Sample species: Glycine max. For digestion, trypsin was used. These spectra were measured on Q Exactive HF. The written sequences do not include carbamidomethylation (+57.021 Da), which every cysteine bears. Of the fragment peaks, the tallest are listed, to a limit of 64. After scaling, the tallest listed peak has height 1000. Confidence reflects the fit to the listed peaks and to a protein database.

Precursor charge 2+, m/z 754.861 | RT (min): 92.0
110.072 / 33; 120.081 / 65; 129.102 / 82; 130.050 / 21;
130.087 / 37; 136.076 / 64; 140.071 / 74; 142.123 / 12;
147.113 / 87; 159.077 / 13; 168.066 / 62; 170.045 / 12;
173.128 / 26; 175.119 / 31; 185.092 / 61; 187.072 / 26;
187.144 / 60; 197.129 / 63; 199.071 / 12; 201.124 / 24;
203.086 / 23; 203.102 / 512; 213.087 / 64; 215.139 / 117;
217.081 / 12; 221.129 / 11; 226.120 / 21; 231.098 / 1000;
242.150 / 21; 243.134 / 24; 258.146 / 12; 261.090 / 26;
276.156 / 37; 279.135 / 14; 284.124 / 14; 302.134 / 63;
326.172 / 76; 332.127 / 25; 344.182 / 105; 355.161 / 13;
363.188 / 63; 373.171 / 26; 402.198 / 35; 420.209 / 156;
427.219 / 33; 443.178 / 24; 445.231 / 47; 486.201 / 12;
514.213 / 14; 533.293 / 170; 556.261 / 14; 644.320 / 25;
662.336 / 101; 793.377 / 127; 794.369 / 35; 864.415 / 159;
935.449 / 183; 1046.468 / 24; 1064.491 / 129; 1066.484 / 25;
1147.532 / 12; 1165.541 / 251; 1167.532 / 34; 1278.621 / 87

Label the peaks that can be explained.
129.102 is y1-H2O, 130.087 is y1-NH3, 147.113 is y1, 187.144 is int. IT-CO, 197.129 is int. IT-H2O, 199.071 is int. SE-H2O, 203.086 is int. AM, 203.102 is a2, 213.087 is b2-H2O, 215.139 is int. IT, 217.081 is int. SE, 231.098 is b2, 243.134 is int. EI, 258.146 is y2-H2O, 261.090 is int. ME, 276.156 is y2, 284.124 is int. TEA-H2O, 302.134 is int. TEA, 326.172 is b3-H2O, 332.127 is int. AME, 344.182 is b3, 363.188 is y3, 373.171 is int. TEAA, 402.198 is y4-H2O, 420.209 is y4, 427.219 is b4-H2O, 445.231 is b4, 533.293 is y5, 556.261 is b5-H2O, 644.320 is y6-H2O, 662.336 is y6, 793.377 is y7, 864.415 is y8, 935.449 is y9, 1064.491 is y10, 1147.532 is y11-H2O, 1165.541 is y11, 1278.621 is y12

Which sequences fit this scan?
TEITEAAMELGSEK (confidence 0.99)